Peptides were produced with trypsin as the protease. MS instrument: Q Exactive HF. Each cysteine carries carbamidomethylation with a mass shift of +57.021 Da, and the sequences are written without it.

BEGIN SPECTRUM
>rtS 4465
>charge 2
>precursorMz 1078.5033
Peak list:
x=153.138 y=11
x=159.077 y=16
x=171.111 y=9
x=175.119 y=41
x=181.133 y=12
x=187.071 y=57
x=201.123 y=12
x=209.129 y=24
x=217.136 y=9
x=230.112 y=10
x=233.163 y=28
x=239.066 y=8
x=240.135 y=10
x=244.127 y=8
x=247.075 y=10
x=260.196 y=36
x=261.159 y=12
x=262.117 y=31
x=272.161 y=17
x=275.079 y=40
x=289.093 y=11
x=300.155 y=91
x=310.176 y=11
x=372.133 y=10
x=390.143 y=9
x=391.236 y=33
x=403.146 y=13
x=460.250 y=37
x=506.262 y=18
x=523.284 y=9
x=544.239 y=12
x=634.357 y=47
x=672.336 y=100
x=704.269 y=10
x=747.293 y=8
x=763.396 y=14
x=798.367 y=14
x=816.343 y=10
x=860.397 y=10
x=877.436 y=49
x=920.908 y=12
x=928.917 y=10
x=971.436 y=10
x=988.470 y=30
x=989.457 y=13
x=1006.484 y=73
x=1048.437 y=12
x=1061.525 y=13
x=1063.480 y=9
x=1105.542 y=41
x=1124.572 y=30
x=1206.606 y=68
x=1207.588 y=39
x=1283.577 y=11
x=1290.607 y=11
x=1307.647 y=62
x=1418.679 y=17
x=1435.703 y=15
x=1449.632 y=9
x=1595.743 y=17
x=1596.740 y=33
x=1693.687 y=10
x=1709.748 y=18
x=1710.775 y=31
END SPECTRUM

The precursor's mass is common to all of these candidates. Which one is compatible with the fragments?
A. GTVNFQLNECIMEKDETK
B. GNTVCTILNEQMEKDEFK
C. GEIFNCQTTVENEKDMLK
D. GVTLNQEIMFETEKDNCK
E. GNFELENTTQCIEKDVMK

Option: C; peptide: GEIFNCQTTVENEKDMLK.

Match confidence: almost certain, 99%
Annotation: a2 at 159.077; b2 at 187.071; internal TV at 201.123; internal QT at 230.112; internal IF-CO at 233.163; internal KD at 244.127; internal DM at 247.075; y2 at 260.196; internal IF at 261.159; internal FN at 262.117; a3 at 272.161; internal NC at 275.079; internal CQ at 289.093; b3 at 300.155; internal CQT-H2O at 372.133; internal CQT at 390.143; y3 at 391.236; y4 at 506.262; b5-NH3 at 544.239; y5 at 634.357; b6-NH3 at 704.269; y6 at 763.396; y13 2+ at 798.367; y7 at 877.436; y15 2+ at 928.917; y8-H2O at 988.470; y8-NH3 at 989.457; y8 at 1006.484; y9 at 1105.542; y10 at 1206.606; y11-NH3 at 1290.607; y11 at 1307.647; y12-NH3 at 1418.679; y12 at 1435.703; y13 at 1595.743; y13 M+1 at 1596.740